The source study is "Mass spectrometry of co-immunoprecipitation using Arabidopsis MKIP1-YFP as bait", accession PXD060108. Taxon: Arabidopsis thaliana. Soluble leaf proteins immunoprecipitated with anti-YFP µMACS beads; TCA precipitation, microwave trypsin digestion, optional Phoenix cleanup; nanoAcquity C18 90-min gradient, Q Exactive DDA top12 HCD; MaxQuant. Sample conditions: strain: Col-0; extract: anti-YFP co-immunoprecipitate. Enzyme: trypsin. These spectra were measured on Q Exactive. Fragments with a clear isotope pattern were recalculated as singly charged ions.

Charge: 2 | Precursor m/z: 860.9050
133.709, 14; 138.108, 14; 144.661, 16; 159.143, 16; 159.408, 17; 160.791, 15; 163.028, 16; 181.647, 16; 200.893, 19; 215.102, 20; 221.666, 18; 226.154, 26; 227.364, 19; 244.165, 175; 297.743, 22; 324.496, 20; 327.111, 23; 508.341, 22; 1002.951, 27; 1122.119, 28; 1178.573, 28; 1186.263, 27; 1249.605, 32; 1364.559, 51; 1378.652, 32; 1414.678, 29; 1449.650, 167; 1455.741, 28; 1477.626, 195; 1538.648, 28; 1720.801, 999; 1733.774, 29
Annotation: 215.10 b2, 226.15 y2-H2O, 244.17 y2, 1178.57 y10, 1249.61 y11, 1364.56 b12, 1378.65 y12, 1720.80 precursor
Best match: DVQEASVYEGYTLPK plus a sodium ion in place of a proton (+21.982 Da), site not determined
How sure: uncertain
Neutral mass: 1719.795 Da